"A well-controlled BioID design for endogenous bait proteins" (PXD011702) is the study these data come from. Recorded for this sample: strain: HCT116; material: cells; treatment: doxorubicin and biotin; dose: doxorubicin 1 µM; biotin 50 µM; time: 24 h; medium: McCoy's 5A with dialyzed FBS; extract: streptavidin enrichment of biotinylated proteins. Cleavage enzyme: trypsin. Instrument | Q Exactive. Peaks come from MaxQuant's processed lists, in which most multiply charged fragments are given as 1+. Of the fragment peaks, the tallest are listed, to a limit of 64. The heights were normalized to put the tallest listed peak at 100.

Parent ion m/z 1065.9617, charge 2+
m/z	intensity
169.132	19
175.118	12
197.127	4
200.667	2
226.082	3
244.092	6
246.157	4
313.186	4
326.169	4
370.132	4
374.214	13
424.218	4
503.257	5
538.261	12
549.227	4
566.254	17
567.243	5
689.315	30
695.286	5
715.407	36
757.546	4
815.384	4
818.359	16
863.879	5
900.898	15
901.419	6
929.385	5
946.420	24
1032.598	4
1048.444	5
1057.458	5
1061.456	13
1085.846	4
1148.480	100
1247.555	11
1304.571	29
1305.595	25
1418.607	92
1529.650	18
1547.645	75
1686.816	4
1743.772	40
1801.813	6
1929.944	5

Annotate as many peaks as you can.
y1	175.118
y2	246.157
y3	374.214
y4	503.257
y6	689.315
y7	818.359
y8	946.420
y9	1061.456
y10	1148.480
y11	1247.555
y12	1304.571
y13	1418.607
y14	1547.645
y16	1743.772
y17(2+)	900.898
b2	244.092
y8-NH3	929.385
y14-H2O	1529.650
y16-NH3(2+)	863.879
b2-H2O	226.082
b4-H2O	370.132
b6-H2O	566.254
b6-NH3	567.243
b7-H2O	695.286
parent-NH3(2+)	1057.458
PV-CO internal	169.132
PV internal	197.127
PVE internal	326.169

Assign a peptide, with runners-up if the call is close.
ENSGPVENGVSDQEGEEQAR
Estimated probability: 99%
Could also be: n/a

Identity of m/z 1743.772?
For m/z 1743.772, the assignment is y16: the last 16 residues (PVENGVSDQEGEEQAR), charge 1+.

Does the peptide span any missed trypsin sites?
No missed sites.

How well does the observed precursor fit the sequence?
The calculated value is m/z 1065.9622, and the resulting error is -0.4 ppm.

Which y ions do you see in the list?
y1, y2, y3, y4, y6, y7, y8, y9, y10, y11, y12, y13, y14, y16 and y17.